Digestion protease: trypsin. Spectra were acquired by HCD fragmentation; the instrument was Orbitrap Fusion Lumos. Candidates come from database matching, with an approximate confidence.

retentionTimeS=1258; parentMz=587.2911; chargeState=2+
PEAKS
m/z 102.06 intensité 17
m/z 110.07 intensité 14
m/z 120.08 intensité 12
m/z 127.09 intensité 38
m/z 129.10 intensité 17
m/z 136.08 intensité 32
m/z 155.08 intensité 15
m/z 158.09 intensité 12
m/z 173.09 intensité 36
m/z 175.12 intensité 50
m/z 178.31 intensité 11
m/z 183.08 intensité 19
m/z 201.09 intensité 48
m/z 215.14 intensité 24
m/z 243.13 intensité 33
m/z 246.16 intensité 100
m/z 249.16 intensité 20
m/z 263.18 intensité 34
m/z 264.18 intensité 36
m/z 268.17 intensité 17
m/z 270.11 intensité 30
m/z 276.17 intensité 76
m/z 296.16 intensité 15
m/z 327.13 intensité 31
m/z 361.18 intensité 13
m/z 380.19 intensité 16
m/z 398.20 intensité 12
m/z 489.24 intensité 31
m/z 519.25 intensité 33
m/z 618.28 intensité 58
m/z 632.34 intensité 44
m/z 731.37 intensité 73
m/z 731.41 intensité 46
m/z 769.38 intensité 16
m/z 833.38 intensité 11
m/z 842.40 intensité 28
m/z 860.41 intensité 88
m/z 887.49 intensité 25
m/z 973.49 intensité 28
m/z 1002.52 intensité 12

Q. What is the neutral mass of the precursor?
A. First m/z − 1.00728, then × 2: 1172.568 Da.

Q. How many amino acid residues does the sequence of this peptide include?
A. 10 residues.

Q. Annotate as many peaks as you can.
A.
- 102.06: a1
- 158.09: y1-17
- 173.09: a2
- 175.12: y1
- 183.08: b2-18
- 201.09: b2
- 215.14: int. IE-28
- 243.13: int. IE
- 246.16: y2
- 296.16: b3-18
- 361.18: y3
- 489.24: y4
- 618.28: y5
- 731.37: y6
- 842.40: y7-18
- 860.41: y7
- 973.49: y8

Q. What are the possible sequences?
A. EAIELEQDAR
Match confidence: very high

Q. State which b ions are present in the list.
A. b2.

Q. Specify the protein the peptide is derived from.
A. 4-hydroxyphenylpyruvate dioxygenase (O3P69_012295, A0AAW0TD98), residues 370 to 379.

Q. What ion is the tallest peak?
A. At m/z 246.16: y2, corresponding to the last 2 residues (AR), charge 1+.